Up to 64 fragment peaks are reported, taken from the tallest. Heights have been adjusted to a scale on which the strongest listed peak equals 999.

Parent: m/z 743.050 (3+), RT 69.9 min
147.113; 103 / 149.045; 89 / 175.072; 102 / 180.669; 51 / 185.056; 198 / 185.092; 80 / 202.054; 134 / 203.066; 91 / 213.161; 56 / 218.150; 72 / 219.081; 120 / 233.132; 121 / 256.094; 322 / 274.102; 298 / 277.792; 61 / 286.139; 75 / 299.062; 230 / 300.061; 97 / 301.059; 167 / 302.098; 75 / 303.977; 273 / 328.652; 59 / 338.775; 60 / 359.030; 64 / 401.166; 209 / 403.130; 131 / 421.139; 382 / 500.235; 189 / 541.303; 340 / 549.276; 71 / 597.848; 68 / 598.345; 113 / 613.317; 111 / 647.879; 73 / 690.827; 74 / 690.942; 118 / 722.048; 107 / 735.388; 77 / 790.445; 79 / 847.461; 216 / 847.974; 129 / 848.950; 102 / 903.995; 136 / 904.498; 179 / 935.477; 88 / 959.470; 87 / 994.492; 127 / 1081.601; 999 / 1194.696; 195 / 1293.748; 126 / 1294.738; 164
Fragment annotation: 147.113: y1 +K, 218.150: y2 +A, 1081.601: y10, 541.303: y10²⁺, 1194.696: y11 +I, 597.848: y11²⁺, 1293.748: y12 +V, 847.461: y16²⁺, 903.995: y17²⁺ +I, 203.066: b2 +DS, 274.102: b3 +A, 421.139: b4 +M(ox), 185.056: b2-H2O, 256.094: b3-H2O, 403.130: b4-H2O, 175.072: a2, 185.092: int. PS, 213.161: int. VI, 219.081: int. AM(ox), 286.139: int. DAV, 302.098: int. DDA, 401.166: int. DDAV, 549.276: int. PSHQV, 904.498: y17²⁺ 13C
Top candidate: DSAM(ox)IDDAVVIPSHQVTTLAK
Confidence in the match: 90%
Close rivals: nothing close
Modified residues: oxidation on M4; Elemental formula: C95H159N25O34S; Calculated mass: 2226.1202 Da; Protein match: Ankyrin 2 (ANK2, A0AAA9T728); Location: 953-973; Species: Bos taurus

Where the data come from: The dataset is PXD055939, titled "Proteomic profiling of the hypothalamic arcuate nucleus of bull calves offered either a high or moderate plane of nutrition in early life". Sample source (organism): Bos taurus. Experimental condition: material: hypothalamic arcuate nucleus. The protease here was trypsin. Tandem mass spectra were obtained on Q Exactive HF by means of HCD fragmentation.